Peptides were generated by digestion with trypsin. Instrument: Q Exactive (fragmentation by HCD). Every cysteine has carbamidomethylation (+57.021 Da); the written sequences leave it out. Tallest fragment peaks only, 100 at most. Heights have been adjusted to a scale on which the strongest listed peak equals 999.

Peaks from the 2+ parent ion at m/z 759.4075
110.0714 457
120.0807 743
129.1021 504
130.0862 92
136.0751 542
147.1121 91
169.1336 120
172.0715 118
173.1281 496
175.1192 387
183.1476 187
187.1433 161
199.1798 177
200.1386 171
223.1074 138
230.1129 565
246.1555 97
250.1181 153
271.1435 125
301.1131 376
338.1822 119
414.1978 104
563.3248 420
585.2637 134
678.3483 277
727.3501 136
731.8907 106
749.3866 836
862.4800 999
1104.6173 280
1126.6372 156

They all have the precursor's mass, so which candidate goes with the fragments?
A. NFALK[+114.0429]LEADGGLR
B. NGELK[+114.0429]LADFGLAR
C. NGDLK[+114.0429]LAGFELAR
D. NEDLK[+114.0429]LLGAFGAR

B: NGELK[+114.0429]LADFGLAR. b and y ions matched to peaks: 1 for A, 10 for B, 3 for C and 2 for D.

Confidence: 0.99
Annotated peaks: 120.08 is imm(F), 172.07 is b2, 175.12 is y1, 246.16 is y2, 301.11 is b3, 414.20 is b4, 563.32 is y5, 678.35 is y6, 749.39 is y7, 862.48 is y8, 1104.62 is y9